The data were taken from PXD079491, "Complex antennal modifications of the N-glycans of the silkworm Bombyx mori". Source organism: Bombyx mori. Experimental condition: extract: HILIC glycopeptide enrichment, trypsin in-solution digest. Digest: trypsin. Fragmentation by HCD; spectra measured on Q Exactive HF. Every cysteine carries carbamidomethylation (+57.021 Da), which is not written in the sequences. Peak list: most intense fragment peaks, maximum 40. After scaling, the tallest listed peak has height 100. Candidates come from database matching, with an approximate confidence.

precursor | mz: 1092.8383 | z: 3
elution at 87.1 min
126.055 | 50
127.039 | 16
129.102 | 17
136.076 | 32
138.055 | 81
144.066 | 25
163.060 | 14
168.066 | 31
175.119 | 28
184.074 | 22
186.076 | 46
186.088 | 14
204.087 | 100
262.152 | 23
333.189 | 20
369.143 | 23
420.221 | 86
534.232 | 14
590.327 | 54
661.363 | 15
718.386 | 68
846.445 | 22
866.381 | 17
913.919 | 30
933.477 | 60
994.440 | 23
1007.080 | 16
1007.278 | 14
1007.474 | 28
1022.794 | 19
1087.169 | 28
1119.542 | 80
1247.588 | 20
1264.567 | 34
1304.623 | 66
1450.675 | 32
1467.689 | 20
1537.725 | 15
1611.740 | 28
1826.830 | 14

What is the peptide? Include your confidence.
YGQGQGFQQGGGVSVSQGSYGQGESQGAGISASR, 99%

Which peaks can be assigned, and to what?
136.076: Y immonium; 175.119: y1; 186.088: internal-GQ; 262.152: y2; 333.189: y3; 420.221: y4; 534.232: b5; 590.327: y6; 661.363: y7; 718.386: y8; 846.445: y9; 866.381: b8; 913.919: y19++; 933.477: y10; 994.440: b9; 1087.169: precursor-NH3+++; 1119.542: y12; 1264.567: b13; 1304.623: y14; 1450.675: b15; 1467.689: y15; 1611.740: y17; 1826.830: y19

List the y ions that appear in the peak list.
y1, y2, y3, y4, y6, y7, y8, y9, y10, y12, y14, y15, y17 and y19.